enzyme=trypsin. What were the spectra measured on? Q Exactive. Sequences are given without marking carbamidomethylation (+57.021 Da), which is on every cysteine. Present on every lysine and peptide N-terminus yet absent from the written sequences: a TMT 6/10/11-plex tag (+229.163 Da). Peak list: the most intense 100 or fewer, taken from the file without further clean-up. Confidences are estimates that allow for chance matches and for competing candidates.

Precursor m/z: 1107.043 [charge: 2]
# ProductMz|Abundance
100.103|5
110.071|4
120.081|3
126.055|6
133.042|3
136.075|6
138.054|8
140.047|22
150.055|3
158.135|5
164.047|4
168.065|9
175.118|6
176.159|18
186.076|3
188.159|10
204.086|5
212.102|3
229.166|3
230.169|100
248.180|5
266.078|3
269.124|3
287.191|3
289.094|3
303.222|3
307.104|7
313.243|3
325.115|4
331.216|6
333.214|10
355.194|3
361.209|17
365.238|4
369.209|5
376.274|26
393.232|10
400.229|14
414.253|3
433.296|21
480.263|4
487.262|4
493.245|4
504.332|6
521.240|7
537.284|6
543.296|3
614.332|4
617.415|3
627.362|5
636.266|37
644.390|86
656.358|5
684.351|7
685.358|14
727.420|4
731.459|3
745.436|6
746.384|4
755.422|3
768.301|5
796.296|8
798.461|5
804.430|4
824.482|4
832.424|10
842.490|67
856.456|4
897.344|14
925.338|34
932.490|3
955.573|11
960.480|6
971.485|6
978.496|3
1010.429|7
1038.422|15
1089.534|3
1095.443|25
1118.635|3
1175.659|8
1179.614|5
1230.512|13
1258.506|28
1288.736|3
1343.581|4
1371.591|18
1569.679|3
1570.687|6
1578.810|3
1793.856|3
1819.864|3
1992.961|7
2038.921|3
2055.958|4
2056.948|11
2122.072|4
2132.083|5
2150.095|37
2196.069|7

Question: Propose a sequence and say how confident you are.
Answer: MCDCEIGYLPTPNGK
Confidence: 99%
Other candidates: none found

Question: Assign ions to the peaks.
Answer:
376.274 y1
433.296 y2
644.390 y4
745.436 y5
842.490 y6
955.573 y7
1118.635 y8
1175.659 y9
1288.736 y10
361.209 b1
521.240 b2
636.266 b3
796.296 b4
925.338 b5
1038.422 b6
1095.443 b7
1258.506 b8
1371.591 b9
1569.679 b11
627.362 y4-NH3
824.482 y6-H2O
333.214 a1
493.245 a2
768.301 a4
897.344 a5
1010.429 a6
1230.512 a8
212.102 PN internal
269.124 PNG internal
133.042 Imm-C(cam)
136.075 Imm-Y
230.169 cleaved tag

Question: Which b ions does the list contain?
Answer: b1, b2, b3, b4, b5, b6, b7, b8, b9 and b11.